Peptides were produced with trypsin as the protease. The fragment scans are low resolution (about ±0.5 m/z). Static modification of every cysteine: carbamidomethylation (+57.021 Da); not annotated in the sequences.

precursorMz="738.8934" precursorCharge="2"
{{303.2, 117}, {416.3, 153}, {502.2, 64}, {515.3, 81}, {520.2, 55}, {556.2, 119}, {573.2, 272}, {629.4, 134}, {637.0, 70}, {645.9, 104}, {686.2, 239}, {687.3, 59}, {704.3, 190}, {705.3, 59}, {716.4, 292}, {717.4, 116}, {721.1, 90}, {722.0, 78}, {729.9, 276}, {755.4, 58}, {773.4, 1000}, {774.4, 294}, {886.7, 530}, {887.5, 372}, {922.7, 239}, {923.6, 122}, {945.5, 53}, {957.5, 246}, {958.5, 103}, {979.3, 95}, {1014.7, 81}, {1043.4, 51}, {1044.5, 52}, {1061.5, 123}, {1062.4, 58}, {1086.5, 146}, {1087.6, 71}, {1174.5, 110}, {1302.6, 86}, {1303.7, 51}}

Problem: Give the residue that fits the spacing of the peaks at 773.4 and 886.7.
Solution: It works out to 113.3, which fits leucine or isoleucine (L/I) (residue mass 113.1).

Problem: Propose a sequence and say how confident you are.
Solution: {"SVGFEALGSNVIQR": "near certain"}

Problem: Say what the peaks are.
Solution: y7 773.4 | y8 886.7 | y8 M+1 887.5 | y7 M+1 774.4 | y6 716.4 | parent-H2O^2 729.9 | b6-H2O 573.2 | y9 957.5 | b7-H2O 686.2 | b7 704.3 | y3 416.3 | y10 1086.5 | y5 629.4 | b11 1061.5 | y2 303.2 | y6 M+1 717.4 | b12 1174.5 | y12^2 645.9 | y9 M+1 958.5 | b13 1302.6 | y4 515.3 | y10 M+1 1087.6 | y12-H2O^2 637.0 | b5-H2O 502.2 | b7-H2O M+1 687.3 | b7 M+1 705.3 | y7-H2O 755.4 | b11 M+1 1062.4 | b5 520.2 | b10-NH3 945.5 | b11-NH3 1044.5 | b13 M+1 1303.7 | b11-H2O 1043.4

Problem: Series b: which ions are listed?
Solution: b5, b7, b11, b12 and b13.

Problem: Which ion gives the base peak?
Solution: The peak at m/z 773.4 is y7: the last 7 residues (GSNVIQR), charge 1+.

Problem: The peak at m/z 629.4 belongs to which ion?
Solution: The peak at m/z 629.4 is the ion y5, which here means the last 5 residues (NVIQR), charge 1+.